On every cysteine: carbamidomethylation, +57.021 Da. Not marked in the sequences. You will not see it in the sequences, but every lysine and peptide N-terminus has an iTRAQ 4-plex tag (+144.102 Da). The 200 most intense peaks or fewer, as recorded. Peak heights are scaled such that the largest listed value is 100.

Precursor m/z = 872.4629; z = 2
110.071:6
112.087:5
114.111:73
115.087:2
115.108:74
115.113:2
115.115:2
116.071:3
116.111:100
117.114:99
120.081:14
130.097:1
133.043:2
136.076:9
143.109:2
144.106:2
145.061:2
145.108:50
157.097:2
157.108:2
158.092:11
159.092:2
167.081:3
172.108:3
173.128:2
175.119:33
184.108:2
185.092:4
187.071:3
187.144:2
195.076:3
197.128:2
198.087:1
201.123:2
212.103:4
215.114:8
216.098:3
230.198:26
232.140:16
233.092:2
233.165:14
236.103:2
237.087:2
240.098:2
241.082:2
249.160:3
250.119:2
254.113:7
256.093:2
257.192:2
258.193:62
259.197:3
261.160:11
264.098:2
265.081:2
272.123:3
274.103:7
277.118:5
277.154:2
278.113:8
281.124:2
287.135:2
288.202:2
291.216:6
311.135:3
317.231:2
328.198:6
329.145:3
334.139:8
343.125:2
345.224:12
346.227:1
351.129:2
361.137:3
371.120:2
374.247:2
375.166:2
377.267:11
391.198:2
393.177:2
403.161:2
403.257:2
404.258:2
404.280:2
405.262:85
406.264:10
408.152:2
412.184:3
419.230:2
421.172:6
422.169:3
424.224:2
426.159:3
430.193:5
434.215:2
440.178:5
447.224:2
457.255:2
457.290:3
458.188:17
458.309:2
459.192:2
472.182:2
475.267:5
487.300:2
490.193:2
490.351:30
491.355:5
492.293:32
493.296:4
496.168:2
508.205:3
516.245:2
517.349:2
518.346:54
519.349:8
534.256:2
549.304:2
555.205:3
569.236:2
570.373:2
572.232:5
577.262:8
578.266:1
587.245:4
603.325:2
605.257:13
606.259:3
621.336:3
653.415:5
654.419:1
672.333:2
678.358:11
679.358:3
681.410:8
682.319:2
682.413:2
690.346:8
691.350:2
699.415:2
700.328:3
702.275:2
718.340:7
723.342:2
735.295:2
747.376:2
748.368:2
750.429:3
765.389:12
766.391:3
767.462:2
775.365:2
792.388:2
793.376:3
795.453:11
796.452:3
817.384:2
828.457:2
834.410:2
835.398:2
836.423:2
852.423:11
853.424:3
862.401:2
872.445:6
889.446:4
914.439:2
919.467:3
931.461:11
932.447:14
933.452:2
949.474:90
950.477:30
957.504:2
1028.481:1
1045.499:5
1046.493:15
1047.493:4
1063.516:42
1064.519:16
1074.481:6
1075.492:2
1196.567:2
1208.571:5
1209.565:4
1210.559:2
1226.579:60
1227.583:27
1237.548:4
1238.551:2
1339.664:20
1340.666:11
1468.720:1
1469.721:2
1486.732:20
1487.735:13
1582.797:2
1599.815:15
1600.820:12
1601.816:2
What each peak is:
112.087  immonium R-NH3
114.111  tag reporter
115.108  tag reporter
115.113  tag reporter
115.115  tag reporter
116.111  tag reporter
117.114  tag reporter
120.081  immonium F
136.076  immonium Y
145.061  int(SG)
145.108  tag ion
157.097  int(PS-CO)
157.108  y1-H2O
158.092  y1-NH3
167.081  int(PS-H2O)
175.119  y1
184.108  int(NP-CO)
185.092  int(PS)
187.071  int(GE)
212.103  int(NP)
215.114  y2-NH3
230.198  a1
232.140  y2
233.165  int(FI-CO)
249.160  int(IY-CO)
250.119  int(YN-CO)
254.113  int(PSS-H2O)
256.093  int(SGE-H2O)
258.193  b1
259.197  b1 isotope
261.160  int(FI)
272.123  int(PSS)
274.103  int(SGE)
277.118  int(EF)
277.154  int(IY)
278.113  int(YN)
328.198  y3-NH3
329.145  int(PSSG)
334.139  int(GEF)
345.224  y3
346.227  y3 isotope
361.137  int(SSGE)
375.166  int(YNP)
377.267  a2
391.198  int(IYN)
405.262  b2
406.264  b2 isotope
421.172  int(SGEF)
424.224  int(FIY)
447.224  int(GEFL)
458.188  int(PSSGE)
459.192  int(PSSGE) isotope
475.267  y4-NH3
490.351  a3
491.355  a3 isotope
492.293  y4
493.296  y4 isotope
518.346  b3
519.349  b3 isotope
603.325  y5-H2O
605.257  int(PSSGEF)
606.259  int(PSSGEF) isotope
621.336  y5
653.415  a4
654.419  a4 isotope
678.358  y6
679.358  y6 isotope
681.410  b4
682.413  b4 isotope
747.376  y7-H2O
748.368  y7-NH3
765.389  y7
766.391  y7 isotope
767.462  a5
795.453  b5
796.452  b5 isotope
834.410  y8-H2O
835.398  y8-NH3
852.423  y8
853.424  y8 isotope
931.461  y9-H2O
932.447  y9-NH3
933.452  y9-NH3 isotope
949.474  y9
950.477  y9 isotope
1045.499  y10-H2O
1046.493  y10-NH3
1047.493  y10-NH3 isotope
1063.516  y10
1064.519  y10 isotope
1208.571  y11-H2O
1209.565  y11-H2O isotope
1210.559  y11-H2O 2nd isotope
1226.579  y11
1227.583  y11 isotope
1339.664  y12
1340.666  y12 isotope
1468.720  y13-H2O
1469.721  y13-H2O isotope
1486.732  y13
1487.735  y13 isotope
Assignment: LFIYNPSSGEFLGR (0.99)
Modifications: only the fixed ones | Chemical formula: C79[13C]3H122N19[15N]O22 | Precursor error: -0.1 ppm | Share of listed intensity explained: 84% | From protein: Sodium/potassium-transporting ATPase subunit beta-3 (Atp1b3, P97370) | Residues: 18-31 | Neutral mass: 1742.911 Da | Residues the ladder does not order: none

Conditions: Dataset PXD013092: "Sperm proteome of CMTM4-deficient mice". The sample under study is from Mus musculus. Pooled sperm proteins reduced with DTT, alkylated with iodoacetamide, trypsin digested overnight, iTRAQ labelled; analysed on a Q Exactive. Sample conditions: material: sperm; itraq mix: Cmtm4 knockout and wild type. The proteins had been digested by trypsin. Instrument | Q Exactive.